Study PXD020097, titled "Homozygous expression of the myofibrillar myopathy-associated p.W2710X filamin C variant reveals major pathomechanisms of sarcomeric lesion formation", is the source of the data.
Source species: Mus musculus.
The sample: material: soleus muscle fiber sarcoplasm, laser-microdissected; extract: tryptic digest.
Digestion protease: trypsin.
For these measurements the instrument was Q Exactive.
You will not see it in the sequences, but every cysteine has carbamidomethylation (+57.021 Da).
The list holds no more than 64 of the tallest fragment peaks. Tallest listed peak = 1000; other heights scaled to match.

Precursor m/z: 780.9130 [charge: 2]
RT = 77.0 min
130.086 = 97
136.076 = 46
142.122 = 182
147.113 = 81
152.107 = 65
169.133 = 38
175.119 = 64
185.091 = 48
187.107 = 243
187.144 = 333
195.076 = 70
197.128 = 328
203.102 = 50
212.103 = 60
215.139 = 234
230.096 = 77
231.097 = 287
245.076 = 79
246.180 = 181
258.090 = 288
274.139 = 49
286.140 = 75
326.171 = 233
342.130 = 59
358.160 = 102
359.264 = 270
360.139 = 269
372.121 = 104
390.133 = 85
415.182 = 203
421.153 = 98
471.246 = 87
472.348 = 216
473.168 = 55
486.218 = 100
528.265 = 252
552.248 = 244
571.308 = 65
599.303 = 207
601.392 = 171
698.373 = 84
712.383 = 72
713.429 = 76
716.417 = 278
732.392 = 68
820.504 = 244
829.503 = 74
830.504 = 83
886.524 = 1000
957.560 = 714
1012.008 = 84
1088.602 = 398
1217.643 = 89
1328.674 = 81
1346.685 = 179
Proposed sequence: LTEEMAGLDEIIVK (very strong, 99%)
Formula: C68H117N15O24S; Monoisotopic mass: 1559.8117 Da; Precursor error: -0.1 ppm; Intensity explained: 68%; Backbone bonds with an ion: 12 of 13; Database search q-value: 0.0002; Protein match: Myosin-7 (Myh7, Q91Z83); Species: Mus musculus; Neutral mass: 1559.811 Da
Annotated peaks:
130.086 = 97 <y1-NH3>
136.076 = 46 <unknown>
142.122 = 182 <unknown>
147.113 = 81 <y1>
152.107 = 65 <unknown>
169.133 = 38 <unknown>
175.119 = 64 <unknown>
185.091 = 48 <unknown>
187.107 = 243 <unknown>
187.144 = 333 <a2>
195.076 = 70 <unknown>
197.128 = 328 <b2-H2O>
203.102 = 50 <internal TE-CO>
212.103 = 60 <unknown>
215.139 = 234 <b2>
230.096 = 77 <unknown>
231.097 = 287 <internal TE>
245.076 = 79 <internal DE>
246.180 = 181 <y2>
258.090 = 288 <unknown>
274.139 = 49 <unknown>
286.140 = 75 <internal GLD>
326.171 = 233 <b3-H2O>
342.130 = 59 <internal TEE-H2O>
358.160 = 102 <internal LDE>
359.264 = 270 <y3>
360.139 = 269 <internal TEE>
372.121 = 104 <internal EEM-H2O>
390.133 = 85 <internal EEM>
415.182 = 203 <internal GLDE>
421.153 = 98 <unknown>
471.246 = 87 <internal LDEI>
472.348 = 216 <y4>
473.168 = 55 <unknown>
486.218 = 100 <unknown>
528.265 = 252 <unknown>
552.248 = 244 <unknown>
571.308 = 65 <unknown>
599.303 = 207 <unknown>
601.392 = 171 <y5>
698.373 = 84 <unknown>
712.383 = 72 <unknown>
713.429 = 76 <unknown>
716.417 = 278 <y6>
732.392 = 68 <unknown>
820.504 = 244 <unknown>
829.503 = 74 <y7>
830.504 = 83 <unknown>
886.524 = 1000 <y8>
957.560 = 714 <y9>
1012.008 = 84 <unknown>
1088.602 = 398 <y10>
1217.643 = 89 <y11>
1328.674 = 81 <y12-H2O>
1346.685 = 179 <y12>